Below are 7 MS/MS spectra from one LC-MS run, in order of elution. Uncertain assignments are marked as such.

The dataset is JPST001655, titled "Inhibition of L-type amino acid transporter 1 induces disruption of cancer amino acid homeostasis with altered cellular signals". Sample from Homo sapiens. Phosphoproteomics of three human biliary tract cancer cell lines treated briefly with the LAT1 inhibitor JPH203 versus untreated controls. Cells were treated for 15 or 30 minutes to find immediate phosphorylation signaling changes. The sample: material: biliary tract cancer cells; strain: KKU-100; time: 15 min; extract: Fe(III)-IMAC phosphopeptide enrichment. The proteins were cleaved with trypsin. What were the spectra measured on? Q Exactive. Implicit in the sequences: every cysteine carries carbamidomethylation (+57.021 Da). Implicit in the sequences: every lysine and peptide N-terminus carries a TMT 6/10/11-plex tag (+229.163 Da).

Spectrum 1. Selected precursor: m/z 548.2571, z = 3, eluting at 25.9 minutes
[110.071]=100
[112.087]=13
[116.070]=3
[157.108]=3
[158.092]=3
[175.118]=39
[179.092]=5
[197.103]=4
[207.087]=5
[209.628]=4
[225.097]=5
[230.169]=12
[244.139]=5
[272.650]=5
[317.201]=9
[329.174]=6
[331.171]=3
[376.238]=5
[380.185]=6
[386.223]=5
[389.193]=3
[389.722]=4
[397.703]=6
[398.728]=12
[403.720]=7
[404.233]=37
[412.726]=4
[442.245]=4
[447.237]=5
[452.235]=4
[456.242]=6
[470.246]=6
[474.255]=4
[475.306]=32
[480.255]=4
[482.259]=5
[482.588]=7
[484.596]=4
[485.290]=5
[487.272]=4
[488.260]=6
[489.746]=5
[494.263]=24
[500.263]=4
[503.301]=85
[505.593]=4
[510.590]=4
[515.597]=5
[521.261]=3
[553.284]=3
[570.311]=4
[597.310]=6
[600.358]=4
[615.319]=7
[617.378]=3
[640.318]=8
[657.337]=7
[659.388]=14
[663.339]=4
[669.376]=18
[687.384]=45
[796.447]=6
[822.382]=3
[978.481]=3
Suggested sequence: SSVPSHSM[Oxidation]S[Phospho]SRR [50%]; alternatively SSVPSHSM[Oxidation]SS[Phospho]RR [25%]; alternatively SSVPSHS[Phospho]M[Oxidation]SSRR [20%]
The peaks do not settle the modification site.
Ions assigned for the first candidate:
* 175.118 = y(1)
* 209.628 = y(3)++
* 317.201 = b(1)
* 404.233 = b(2)
* 503.301 = b(3)
* 600.358 = b(4)
* 687.384 = b(5)
* 412.726 = b(6)++
* 456.242 = b(7)++
* 157.108 = y(1)-H2O
* 158.092 = y(1)-NH3
* 487.272 = y(4)-H3PO4
* 244.139 = y(4)-H3PO4++
* 386.223 = b(2)-H2O
* 485.290 = b(3)-H2O
* 669.376 = b(5)-H2O
* 403.720 = b(6)-H2O++
* 447.237 = b(7)-H2O++
* 376.238 = a(2)
* 475.306 = a(3)
* 659.388 = a(5)
* 515.597 = precursor-H3PO4+++
* 197.103 = internal SH-CO
* 207.087 = internal SH-H2O
* 225.097 = internal SH
* 110.071 = imm H
* 112.087 = imm R-NH3
* 230.169 = tag ion

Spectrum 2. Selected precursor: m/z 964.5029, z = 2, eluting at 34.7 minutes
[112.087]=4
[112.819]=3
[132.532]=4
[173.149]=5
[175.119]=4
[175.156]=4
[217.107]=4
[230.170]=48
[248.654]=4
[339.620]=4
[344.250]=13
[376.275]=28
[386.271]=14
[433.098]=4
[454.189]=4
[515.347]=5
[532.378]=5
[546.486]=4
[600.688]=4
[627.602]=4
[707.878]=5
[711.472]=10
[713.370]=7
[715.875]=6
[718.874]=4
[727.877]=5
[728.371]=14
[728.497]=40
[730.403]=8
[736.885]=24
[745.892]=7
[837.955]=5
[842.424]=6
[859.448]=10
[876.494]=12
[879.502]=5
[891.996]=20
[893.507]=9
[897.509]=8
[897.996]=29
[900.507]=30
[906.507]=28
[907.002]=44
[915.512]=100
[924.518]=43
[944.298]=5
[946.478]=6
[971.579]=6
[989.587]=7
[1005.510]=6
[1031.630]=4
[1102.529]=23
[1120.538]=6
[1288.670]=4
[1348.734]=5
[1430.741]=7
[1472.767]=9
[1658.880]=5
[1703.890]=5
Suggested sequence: RNTEESSS[Phospho]PVRK [95%]; alternatively RNTEESS[Phospho]SPVRK [5%]
The peaks do not settle the modification site.
Ions assigned for the first candidate:
* 376.275 = y(1)
* 532.378 = y(2)
* 728.497 = y(4)
* 386.271 = b(1)
* 730.403 = b(4)
* 859.448 = b(5)
* 946.478 = b(6)
* 515.347 = y(2)-NH3
* 711.472 = y(4)-NH3
* 971.579 = y(7)-H3PO4
* 842.424 = b(5)-NH3
* 1102.529 = b(8)-H3PO4
* 727.877 = b(11)-H3PO4++
* 915.512 = precursor-H3PO4++
* 112.087 = imm R-NH3
* 230.170 = tag ion

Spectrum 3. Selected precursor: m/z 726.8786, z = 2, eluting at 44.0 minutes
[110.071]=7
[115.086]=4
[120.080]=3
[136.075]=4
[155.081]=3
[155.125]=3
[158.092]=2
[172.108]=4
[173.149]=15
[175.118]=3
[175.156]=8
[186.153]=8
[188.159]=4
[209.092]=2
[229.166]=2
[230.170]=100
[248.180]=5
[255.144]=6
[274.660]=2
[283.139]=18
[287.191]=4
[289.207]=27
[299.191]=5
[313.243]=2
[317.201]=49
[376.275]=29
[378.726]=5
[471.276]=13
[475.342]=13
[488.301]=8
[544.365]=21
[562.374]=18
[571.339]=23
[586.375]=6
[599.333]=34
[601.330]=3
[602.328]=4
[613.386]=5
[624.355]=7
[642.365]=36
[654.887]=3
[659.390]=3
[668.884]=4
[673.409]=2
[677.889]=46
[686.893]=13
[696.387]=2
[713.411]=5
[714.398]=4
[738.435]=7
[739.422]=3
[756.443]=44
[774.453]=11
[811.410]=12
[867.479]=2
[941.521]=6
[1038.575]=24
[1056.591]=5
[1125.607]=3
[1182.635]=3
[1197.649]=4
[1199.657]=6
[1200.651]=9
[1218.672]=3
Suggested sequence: SVT[Phospho]LTS[Phospho]VK [35%]; alternatively SVT[Phospho]LT[Phospho]SVK [35%]; alternatively SVTLT[Phospho]S[Phospho]VK [20%]
The peaks do not settle the modification site.
Ions assigned for the first candidate:
* 376.275 = y(1)
* 475.342 = y(2)
* 317.201 = b(1)
* 811.410 = b(5)
* 544.365 = y(3)-H3PO4
* 1038.575 = y(7)-H3PO4
* 289.207 = a(1)
* 677.889 = precursor-H3PO4++
* 230.170 = tag ion

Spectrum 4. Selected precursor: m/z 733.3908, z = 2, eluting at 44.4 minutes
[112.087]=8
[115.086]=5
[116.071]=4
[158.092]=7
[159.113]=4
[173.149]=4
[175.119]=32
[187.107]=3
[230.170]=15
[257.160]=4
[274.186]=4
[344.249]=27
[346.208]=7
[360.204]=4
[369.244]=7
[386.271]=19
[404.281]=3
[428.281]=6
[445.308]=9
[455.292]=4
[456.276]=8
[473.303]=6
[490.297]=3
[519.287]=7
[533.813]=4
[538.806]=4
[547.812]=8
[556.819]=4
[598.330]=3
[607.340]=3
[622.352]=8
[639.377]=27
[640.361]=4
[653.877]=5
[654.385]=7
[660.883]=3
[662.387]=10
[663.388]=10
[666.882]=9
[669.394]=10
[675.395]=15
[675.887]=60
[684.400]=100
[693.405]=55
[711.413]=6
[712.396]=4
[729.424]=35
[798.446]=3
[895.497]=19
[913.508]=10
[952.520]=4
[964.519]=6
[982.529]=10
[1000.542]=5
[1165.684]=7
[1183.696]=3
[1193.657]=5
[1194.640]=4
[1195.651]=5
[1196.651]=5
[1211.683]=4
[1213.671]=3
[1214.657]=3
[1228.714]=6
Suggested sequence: RSPS[Phospho]PLGTSVR [98%]
Ions assigned:
* 175.119 = y(1)
* 274.186 = y(2)
* 519.287 = y(5)
* 729.424 = y(7)
* 386.271 = b(1)
* 473.303 = b(2)
* 158.092 = y(1)-NH3
* 257.160 = y(2)-NH3
* 711.413 = y(7)-H2O
* 712.396 = y(7)-NH3
* 798.446 = y(8)-H3PO4
* 895.497 = y(9)-H3PO4
* 982.529 = y(10)-H3PO4
* 455.292 = b(2)-H2O
* 456.276 = b(2)-NH3
* 639.377 = b(4)-H3PO4
* 547.812 = b(9)-H3PO4++
* 445.308 = a(2)
* 684.400 = precursor-H3PO4++
* 159.113 = internal SV-CO
* 187.107 = internal SV
* 112.087 = imm R-NH3
* 230.170 = tag ion

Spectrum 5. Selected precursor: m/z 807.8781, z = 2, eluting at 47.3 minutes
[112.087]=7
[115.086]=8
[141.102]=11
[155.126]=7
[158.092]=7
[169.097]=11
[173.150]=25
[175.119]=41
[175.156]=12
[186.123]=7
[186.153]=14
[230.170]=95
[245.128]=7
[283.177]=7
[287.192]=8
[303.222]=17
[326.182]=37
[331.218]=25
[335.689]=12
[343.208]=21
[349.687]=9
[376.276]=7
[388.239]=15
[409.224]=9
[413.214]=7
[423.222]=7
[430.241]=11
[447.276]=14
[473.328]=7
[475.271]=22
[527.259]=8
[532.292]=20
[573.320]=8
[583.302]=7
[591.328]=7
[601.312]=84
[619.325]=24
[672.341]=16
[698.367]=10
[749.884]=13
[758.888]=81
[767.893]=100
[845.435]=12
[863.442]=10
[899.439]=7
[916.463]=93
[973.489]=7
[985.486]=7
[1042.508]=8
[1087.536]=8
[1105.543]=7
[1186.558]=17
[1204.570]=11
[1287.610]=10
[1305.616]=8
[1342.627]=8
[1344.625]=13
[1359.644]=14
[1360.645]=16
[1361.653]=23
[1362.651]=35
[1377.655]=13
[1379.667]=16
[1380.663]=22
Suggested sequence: TGSGS[Phospho]PFAGNSPAR [99%]
Ions assigned:
* 175.119 = y(1)
* 343.208 = y(3)
* 430.241 = y(4)
* 672.341 = y(7)
* 916.463 = y(9)
* 331.218 = b(1)
* 388.239 = b(2)
* 475.271 = b(3)
* 532.292 = b(4)
* 158.092 = y(1)-NH3
* 326.182 = y(3)-NH3
* 413.214 = y(4)-NH3
* 527.259 = y(5)-NH3
* 899.439 = y(9)-NH3
* 985.486 = y(10)-H3PO4
* 1042.508 = y(11)-H3PO4
* 1186.558 = y(13)-H3PO4
* 698.367 = b(6)-H3PO4
* 845.435 = b(7)-H3PO4
* 973.489 = b(9)-H3PO4
* 1087.536 = b(10)-H3PO4
* 303.222 = a(1)
* 447.276 = a(3)
* 758.888 = precursor-H3PO4++
* 141.102 = internal PA-CO
* 169.097 = internal PA
* 245.128 = internal PF
* 112.087 = imm R-NH3
* 230.170 = tag ion

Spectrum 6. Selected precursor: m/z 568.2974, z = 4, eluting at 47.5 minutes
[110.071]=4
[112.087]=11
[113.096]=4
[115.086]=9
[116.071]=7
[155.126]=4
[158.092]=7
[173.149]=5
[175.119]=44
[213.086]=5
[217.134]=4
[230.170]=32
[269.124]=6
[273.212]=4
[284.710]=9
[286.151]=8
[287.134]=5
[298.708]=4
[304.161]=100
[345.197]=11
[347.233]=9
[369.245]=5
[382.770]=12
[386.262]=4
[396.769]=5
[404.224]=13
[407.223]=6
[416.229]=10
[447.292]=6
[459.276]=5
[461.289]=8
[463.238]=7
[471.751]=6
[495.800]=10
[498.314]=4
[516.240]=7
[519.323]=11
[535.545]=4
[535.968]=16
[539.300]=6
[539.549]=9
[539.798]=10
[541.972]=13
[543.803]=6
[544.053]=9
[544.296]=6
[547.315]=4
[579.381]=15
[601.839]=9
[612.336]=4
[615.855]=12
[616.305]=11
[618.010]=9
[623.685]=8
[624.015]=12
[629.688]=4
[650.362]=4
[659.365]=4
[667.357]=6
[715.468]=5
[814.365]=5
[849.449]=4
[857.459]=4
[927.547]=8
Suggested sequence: DRESRS[Phospho]PFLKPDER [90%]; alternatively DRES[Phospho]RSPFLKPDER [5%]
The peaks do not settle the modification site.
Ions assigned for the first candidate:
* 175.119 = y(1)
* 304.161 = y(2)
* 516.240 = y(4)
* 615.855 = y(8)++
* 345.197 = b(1)
* 158.092 = y(1)-NH3
* 286.151 = y(2)-H2O
* 287.134 = y(2)-NH3
* 471.751 = b(6)-H3PO4++
* 543.803 = precursor-H3PO4++++
* 715.468 = internal PFLK
* 927.547 = internal PFLKPD
* 112.087 = imm R-NH3
* 230.170 = tag ion
* 544.053 = precursor-H3PO4++++ M+1

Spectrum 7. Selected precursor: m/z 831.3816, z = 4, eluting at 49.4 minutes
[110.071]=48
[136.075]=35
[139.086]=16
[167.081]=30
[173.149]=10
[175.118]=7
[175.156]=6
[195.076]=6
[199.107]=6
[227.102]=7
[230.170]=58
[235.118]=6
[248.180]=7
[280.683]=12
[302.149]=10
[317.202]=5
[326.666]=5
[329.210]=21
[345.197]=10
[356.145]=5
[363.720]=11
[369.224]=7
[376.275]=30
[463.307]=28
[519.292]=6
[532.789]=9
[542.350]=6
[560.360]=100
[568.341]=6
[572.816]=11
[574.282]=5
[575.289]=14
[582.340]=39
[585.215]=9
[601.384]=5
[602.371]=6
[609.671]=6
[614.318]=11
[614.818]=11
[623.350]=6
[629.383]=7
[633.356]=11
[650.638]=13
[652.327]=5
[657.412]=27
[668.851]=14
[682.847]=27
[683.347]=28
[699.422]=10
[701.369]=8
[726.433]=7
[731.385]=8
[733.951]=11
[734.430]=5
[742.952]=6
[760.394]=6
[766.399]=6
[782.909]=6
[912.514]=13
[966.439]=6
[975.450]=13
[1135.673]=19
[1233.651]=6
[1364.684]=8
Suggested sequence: TEDRHPVYHPEEGGDEGGSGYS[Phospho]PPSK [90%]
Ions assigned:
* 376.275 = y(1)
* 463.307 = y(2)
* 560.360 = y(3)
* 280.683 = y(3)++
* 657.412 = y(4)
* 329.210 = y(4)++
* 575.289 = b(3)
* 731.385 = b(4)
* 532.789 = b(7)++
* 614.318 = b(8)++
* 1364.684 = b(9)
* 682.847 = b(9)++
* 542.350 = y(3)-H2O
* 726.433 = y(5)-H3PO4
* 363.720 = y(5)-H3PO4++
* 966.439 = b(15)-NH3++
* 199.107 = internal PE-CO
* 227.102 = internal PE
* 235.118 = internal HP
* 356.145 = internal PEE
* 585.215 = internal PEEGGD
* 110.071 = imm H
* 136.075 = imm Y
* 230.170 = tag ion
* 614.818 = b(8)++ M+1
* 683.347 = b(9)++ M+1